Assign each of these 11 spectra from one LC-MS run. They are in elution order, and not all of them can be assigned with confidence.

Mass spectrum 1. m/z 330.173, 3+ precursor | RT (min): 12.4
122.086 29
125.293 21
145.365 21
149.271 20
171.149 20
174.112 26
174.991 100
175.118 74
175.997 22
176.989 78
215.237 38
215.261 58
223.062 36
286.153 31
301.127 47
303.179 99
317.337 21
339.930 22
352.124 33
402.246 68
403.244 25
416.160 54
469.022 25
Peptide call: YHDAVVQR selected as M+1
P(correct): 0.98
Calculated monoisotopic mass: 986.4934 Da
Residues whose order the peaks leave open: Y1-H2, A4-V5
Peak labels: 175.118 = y1+; 286.153 = y2-NH3+; 301.127 = b2+; 303.179 = y2+; 402.246 = y3+; 416.160 = b3+

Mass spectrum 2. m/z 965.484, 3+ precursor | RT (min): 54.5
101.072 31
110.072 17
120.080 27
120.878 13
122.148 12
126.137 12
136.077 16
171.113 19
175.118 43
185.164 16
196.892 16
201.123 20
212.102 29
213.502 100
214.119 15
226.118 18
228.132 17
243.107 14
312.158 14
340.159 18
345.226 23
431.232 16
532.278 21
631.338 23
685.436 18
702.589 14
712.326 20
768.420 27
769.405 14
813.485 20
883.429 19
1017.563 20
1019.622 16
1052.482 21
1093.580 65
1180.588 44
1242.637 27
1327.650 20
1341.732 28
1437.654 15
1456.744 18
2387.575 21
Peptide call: FPQPNQPDQLATVEFSPIDHVTAGQR selected as M+2
P(correct): 0.90
Calculated monoisotopic mass: 2891.4202 Da
Residues whose order the peaks leave open: F1-Q6, P7-Q9, L10-V13, P17-I18, A23-Q25
Peak labels: 110.072 = imm H; 120.080 = imm F; 175.118 = y1+; 340.159 = int(QPN); 431.232 = y4+; 532.278 = y5+; 631.338 = y6+; 712.326 = b6+; 768.420 = y7+; 769.405 = y14-H2O++; 883.429 = y8+; 1052.482 = b9+; 1093.580 = y10+; 1180.588 = y11+; 1327.650 = y12+; 1456.744 = y13+

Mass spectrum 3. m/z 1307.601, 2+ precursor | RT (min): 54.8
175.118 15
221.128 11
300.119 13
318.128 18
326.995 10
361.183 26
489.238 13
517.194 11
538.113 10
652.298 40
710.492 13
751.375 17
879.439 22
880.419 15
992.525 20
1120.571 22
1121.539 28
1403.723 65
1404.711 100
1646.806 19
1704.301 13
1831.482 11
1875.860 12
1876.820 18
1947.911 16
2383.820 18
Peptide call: SETFTTADDNQ(deam)PSVQIQVYQGER
P(correct): 0.45
Could also be: SETFTTADDN(deam)QPSVQIQVYQGER [0.35]; SETFTTADDNQPSVQ(deam)IQVYQGER [0.10]
Peak labels for the first candidate: 175.118 = y1+; 300.119 = b3-H2O+; 318.128 = b3+; 361.183 = y3+; 489.238 = y4+; 652.298 = y5+; 751.375 = y6+; 879.439 = y7+; 992.525 = y8+; 1120.571 = y9+; 1403.723 = y12+; 1646.806 = y14+; 1947.911 = y17+

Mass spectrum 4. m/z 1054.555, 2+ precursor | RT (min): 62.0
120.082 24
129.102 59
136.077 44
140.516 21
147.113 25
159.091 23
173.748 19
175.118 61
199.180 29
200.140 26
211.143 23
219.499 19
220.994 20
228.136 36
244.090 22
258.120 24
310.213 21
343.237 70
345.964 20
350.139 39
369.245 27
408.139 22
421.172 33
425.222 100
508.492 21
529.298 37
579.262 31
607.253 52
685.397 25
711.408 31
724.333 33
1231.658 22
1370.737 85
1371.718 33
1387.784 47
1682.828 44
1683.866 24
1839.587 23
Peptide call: YADAWIPIVVVRPSDYSR selected as M+1
P(correct): 0.90
Calculated monoisotopic mass: 2106.0898 Da
Residues whose order the peaks leave open: Y1-D3, P7-R12, P13-D15, Y16-S17
Peak labels: 136.077 = imm Y; 159.091 = imm W; 175.118 = y1+; 310.213 = int(PIV); 350.139 = b3+; 421.172 = b4+; 425.222 = y3+; 579.262 = a5+; 607.253 = b5+; 685.397 = y12-H2O++; 724.333 = y6+; 1370.737 = y12-NH3+; 1387.784 = y12+

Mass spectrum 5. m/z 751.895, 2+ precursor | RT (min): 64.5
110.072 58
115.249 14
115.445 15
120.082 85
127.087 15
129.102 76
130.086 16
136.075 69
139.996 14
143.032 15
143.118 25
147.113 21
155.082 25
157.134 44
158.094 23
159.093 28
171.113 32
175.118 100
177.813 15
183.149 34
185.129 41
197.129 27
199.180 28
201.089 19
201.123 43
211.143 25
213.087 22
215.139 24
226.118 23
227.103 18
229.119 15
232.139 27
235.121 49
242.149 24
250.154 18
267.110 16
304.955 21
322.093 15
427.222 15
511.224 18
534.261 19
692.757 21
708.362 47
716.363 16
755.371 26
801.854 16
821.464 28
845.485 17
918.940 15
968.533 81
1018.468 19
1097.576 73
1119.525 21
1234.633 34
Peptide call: LGPHEFLSFIEGR selected as M+1
P(correct): 0.99
Calculated monoisotopic mass: 1500.7725 Da
Residues whose order the peaks leave open: L1-G2, S8-E11
Peak labels: 110.072 = imm H; 120.082 = imm F; 143.118 = a2+; 158.094 = y1-NH3+; 171.113 = b2+; 175.118 = y1+; 232.139 = y2+; 250.154 = b3-H2O+; 534.261 = b5+; 708.362 = y6+; 821.464 = y7+; 968.533 = y8+; 1097.576 = y9+; 1234.633 = y10+

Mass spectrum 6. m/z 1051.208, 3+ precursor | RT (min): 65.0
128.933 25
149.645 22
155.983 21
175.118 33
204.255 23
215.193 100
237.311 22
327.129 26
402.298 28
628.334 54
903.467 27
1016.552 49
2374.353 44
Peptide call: AGSEVLELGIHGESDDKLANVIFQPIQDR selected as M+1
P(correct): 0.60
Peak labels: 175.118 = y1+; 327.129 = b4-H2O+; 628.334 = y5+; 903.467 = y7+; 1016.552 = y8+

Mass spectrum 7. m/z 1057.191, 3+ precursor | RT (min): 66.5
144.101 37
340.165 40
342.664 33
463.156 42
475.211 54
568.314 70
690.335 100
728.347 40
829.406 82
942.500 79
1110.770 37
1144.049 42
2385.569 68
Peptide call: SKDPYVPLGTNPWFGDPNQILTC(cam)PAPGAR selected as M+1
P(correct): 0.60
Peak labels: 568.314 = y6+; 690.335 = b6+; 728.347 = y7+; 829.406 = y8+; 942.500 = y9+

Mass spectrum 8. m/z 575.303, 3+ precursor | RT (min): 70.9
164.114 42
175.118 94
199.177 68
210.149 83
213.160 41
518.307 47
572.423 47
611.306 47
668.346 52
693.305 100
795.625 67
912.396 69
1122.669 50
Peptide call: VSLGELVIDEGTYTAR selected as M+1
P(correct): 0.80
Peak labels: 175.118 = y1+; 611.306 = y5+; 668.346 = y6+; 912.396 = y8+

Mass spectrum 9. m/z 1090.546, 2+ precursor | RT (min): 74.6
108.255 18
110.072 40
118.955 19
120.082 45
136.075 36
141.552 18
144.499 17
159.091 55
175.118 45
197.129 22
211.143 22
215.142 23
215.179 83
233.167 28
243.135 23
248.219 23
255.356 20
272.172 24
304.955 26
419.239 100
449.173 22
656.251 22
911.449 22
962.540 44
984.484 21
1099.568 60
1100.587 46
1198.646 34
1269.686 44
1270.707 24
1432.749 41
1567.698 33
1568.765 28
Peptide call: LFWDN(deam)AYAVHTLTLDFPR
P(correct): 0.70
Could also be: LFWDNAYAVHTLTLDFPR selected as M+1 [0.20]
Peak labels for the first candidate: 110.072 = imm H; 120.082 = imm F; 136.075 = imm Y; 159.091 = imm W; 175.118 = y1+; 233.167 = a2+; 272.172 = y2+; 419.239 = y3+; 962.540 = y8+; 1099.568 = y9+; 1198.646 = y10+; 1269.686 = y11+; 1432.749 = y12+

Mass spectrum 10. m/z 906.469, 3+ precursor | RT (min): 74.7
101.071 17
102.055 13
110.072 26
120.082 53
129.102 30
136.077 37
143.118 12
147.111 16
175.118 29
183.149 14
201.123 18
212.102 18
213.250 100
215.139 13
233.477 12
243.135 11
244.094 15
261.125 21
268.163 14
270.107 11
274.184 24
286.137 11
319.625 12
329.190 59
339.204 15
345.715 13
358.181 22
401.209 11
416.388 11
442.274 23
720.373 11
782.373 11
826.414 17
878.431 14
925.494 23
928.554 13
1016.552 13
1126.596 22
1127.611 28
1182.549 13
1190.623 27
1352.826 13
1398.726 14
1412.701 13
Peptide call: GLQAHFTAVADATELPM(ox)LLYDIPGR selected as M+2
P(correct): 0.80
Peak labels: 101.071 = imm Q; 102.055 = imm E; 110.072 = imm H; 120.082 = imm F; 136.077 = imm Y; 143.118 = a2+; 175.118 = y1+; 268.163 = int(IPG); 286.137 = int(VAD); 329.190 = y3+; 358.181 = int(LPM(ox)); 442.274 = y4+; 720.373 = y6+; 826.414 = b8+; 925.494 = b9+; 1190.623 = y10+; 1412.701 = b14+

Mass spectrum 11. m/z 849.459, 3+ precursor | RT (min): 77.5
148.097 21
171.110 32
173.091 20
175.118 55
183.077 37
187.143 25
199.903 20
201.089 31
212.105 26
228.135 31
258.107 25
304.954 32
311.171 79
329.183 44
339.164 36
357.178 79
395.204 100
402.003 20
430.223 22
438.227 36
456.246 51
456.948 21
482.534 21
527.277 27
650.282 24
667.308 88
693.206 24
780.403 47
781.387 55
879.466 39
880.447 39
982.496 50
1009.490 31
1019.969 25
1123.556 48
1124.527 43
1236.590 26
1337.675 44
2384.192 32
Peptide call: EAGVVAGLDVALLTLN(deam)EVLGTNGYR selected as M+1
P(correct): 0.40
Could also be: EAGVVAGLDVALLTLNEVLGTN(deam)GYR selected as M+1 [0.40]; EAGVVAGLDVALLTLNEVLGTNGYR selected as M+2 [0.05]
Peak labels for the first candidate: 173.091 = a2+; 175.118 = y1+; 183.077 = b2-H2O+; 201.089 = b2+; 228.135 = int(AGV); 258.107 = b3+; 329.183 = a4+; 339.164 = b4-H2O+; 357.178 = b4+; 395.204 = y3+; 438.227 = b5-H2O+; 456.246 = b5+; 527.277 = b6+; 650.282 = y6-NH3+; 667.308 = y6+; 780.403 = y7+; 879.466 = y8+; 1123.556 = y10+; 1337.675 = y12+

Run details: The sample was taken from Mycobacterium tuberculosis. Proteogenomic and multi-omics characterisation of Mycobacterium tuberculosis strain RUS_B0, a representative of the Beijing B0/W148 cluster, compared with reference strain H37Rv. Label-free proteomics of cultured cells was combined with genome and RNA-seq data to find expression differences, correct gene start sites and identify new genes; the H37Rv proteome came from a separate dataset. Conditions of this sample: material: cells; medium: Middlebrook 7H9 with OADC; extract: whole-cell lysate, in-gel trypsin digest. The protease used was trypsin. Recorded on Q Exactive.